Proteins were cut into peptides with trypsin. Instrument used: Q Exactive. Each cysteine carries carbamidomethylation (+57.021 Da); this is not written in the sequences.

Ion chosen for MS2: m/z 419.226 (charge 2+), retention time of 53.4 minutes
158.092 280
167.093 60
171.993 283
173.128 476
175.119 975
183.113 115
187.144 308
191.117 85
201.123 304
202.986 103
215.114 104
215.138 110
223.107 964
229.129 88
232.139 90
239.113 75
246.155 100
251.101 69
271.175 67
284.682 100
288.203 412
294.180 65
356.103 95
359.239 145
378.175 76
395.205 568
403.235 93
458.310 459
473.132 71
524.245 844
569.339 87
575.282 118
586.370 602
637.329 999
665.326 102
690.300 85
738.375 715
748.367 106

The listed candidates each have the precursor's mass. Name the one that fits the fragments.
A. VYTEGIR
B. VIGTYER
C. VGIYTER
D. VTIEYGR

The answer is D.

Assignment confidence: 99%
Fragment matches: 158.092: y1-NH3, 173.128: a2, 175.119: y1, 183.113: b2-H2O, 187.144: int. TI-CO, 201.123: b2, 215.114: y2-NH3, 215.138: int. TI, 232.139: y2, 378.175: y3-NH3, 395.205: y3, 524.245: y4, 637.329: y5, 738.375: y6